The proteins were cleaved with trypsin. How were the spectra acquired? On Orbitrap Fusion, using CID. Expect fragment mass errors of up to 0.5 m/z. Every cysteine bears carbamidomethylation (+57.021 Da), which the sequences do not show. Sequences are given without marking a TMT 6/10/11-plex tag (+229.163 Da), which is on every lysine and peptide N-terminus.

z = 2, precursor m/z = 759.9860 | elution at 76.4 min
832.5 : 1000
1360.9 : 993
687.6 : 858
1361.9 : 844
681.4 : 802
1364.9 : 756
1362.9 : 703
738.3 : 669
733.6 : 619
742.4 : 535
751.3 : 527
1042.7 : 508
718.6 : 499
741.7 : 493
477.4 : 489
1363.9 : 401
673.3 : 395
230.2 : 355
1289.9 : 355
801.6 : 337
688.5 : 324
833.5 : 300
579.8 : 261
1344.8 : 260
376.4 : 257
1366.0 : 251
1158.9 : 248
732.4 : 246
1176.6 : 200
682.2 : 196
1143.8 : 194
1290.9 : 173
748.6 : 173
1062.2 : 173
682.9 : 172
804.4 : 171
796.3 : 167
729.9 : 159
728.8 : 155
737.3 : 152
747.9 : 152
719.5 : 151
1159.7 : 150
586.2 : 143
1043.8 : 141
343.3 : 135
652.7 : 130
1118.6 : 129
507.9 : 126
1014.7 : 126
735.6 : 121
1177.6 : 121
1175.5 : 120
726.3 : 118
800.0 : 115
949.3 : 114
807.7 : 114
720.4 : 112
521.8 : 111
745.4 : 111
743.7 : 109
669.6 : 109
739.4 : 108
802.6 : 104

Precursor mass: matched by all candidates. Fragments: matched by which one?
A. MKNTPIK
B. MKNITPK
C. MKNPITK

The answer is C. The number of matched b and y ions is 9 for A, 8 for B and 11 for C.

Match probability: 95%
Peak annotations: 376.4 [y1]; 477.4 [y2]; 687.6 [y4]; 688.5 [y4 M+1]; 718.6 [b2]; 719.5 [b2 M+1]; 751.3 [precursor-H2O++]; 801.6 [y5]; 802.6 [y5 M+1]; 832.5 [b3]; 833.5 [b3 M+1]; 1014.7 [a5]; 1042.7 [b5]; 1043.8 [b5 M+1]; 1143.8 [b6]; 1158.9 [y6]; 1159.7 [y6 M+1]